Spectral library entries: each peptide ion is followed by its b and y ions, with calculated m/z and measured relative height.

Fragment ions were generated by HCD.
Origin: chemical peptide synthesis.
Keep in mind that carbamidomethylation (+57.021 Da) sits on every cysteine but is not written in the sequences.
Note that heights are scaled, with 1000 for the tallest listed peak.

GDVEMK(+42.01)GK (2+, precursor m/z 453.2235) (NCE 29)
- [147.113, 50] (y(1))
- [173.056, 160] (b(2))
- [204.134, 200] (y(2))
- [272.124, 140] (b(3))
- [367.199, 90] (y(6) 2+)
- [374.240, 360] (y(3))
- [401.167, 40] (b(4))
- [505.280, 840] (y(4))
- [634.323, 1000] (y(5))
- [733.391, 280] (y(6))

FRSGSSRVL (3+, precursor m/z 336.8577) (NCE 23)
- [132.102, 190] (y(1))
- [152.592, 30] (b(2) 2+)
- [196.108, 40] (b(3) 2+)
- [224.619, 60] (b(4) 2+)
- [231.170, 40] (y(2))
- [237.655, 30] (y(4) 2+)
- [268.135, 40] (b(5) 2+)
- [281.171, 80] (y(5) 2+)
- [304.177, 130] (b(2))
- [387.271, 230] (y(3))
- [389.701, 690] (b(7) 2+)
- [391.209, 60] (b(3))
- [431.249, 550] (y(8) 2+)
- [439.236, 190] (b(8) 2+)
- [448.230, 400] (b(4))
- [474.303, 1000] (y(4))
- [535.262, 90] (b(5))
- [561.336, 310] (y(5))
- [618.357, 50] (y(6))
- [705.389, 40] (y(7))

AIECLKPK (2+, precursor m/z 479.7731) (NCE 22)
- [147.113, 90] (y(1))
- [185.128, 580] (b(2))
- [244.166, 510] (y(2))
- [314.171, 120] (b(3))
- [372.261, 110] (y(3))
- [387.713, 390] (y(6) 2+)
- [444.255, 180] (y(7) 2+)
- [474.202, 100] (b(4))
- [485.345, 70] (y(4))
- [587.286, 190] (b(5))
- [645.375, 320] (y(5))
- [715.381, 100] (b(6))
- [774.418, 1000] (y(6))

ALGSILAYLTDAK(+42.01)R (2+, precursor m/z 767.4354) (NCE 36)
- [175.119, 210] (y(1))
- [185.128, 370] (b(2))
- [242.150, 150] (b(3))
- [329.182, 270] (b(4))
- [345.224, 50] (y(2))
- [416.262, 560] (y(3))
- [442.266, 90] (b(5))
- [531.289, 150] (y(4))
- [555.350, 10] (b(6))
- [632.336, 350] (y(5))
- [745.420, 480] (y(6))
- [908.484, 820] (y(7))
- [979.521, 1000] (y(8))
- [1092.605, 880] (y(9))
- [1205.689, 160] (y(10))
- [1292.721, 50] (y(11))
- [1349.742, 170] (y(12))

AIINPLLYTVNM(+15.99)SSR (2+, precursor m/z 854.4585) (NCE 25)
- [175.119, 20] (y(1))
- [185.128, 380] (b(2))
- [262.151, 40] (y(2))
- [298.213, 250] (b(3))
- [349.183, 50] (y(3))
- [412.255, 280] (b(4))
- [496.218, 40] (y(4))
- [509.308, 110] (b(5))
- [610.261, 220] (y(5))
- [622.392, 210] (b(6))
- [648.834, 670] (y(11) 2+)
- [705.856, 250] (y(12) 2+)
- [709.330, 200] (y(6))
- [735.476, 140] (b(7))
- [762.398, 70] (y(13) 2+)
- [810.377, 460] (y(7))
- [898.540, 70] (b(8))
- [973.441, 1000] (y(8))
- [999.587, 10] (b(9))
- [1086.525, 370] (y(9))
- [1199.609, 120] (y(10))
- [1296.662, 970] (y(11))
- [1359.734, 20] (b(12))
- [1410.705, 270] (y(12))
- [1523.789, 60] (y(13))

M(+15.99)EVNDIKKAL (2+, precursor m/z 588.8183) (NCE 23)
- [132.102, 62] (y(1))
- [203.139, 188] (y(2))
- [277.085, 406] (b(2))
- [331.234, 375] (y(3))
- [376.154, 375] (b(3))
- [459.329, 250] (y(4))
- [487.752, 438] (b(8) 2+)
- [523.271, 1000] (b(9) 2+)
- [572.413, 156] (y(5))
- [605.224, 281] (b(5))
- [687.440, 94] (y(6))
- [718.308, 188] (b(6))
- [801.483, 438] (y(7))
- [900.551, 344] (y(8))
- [974.498, 219] (b(8))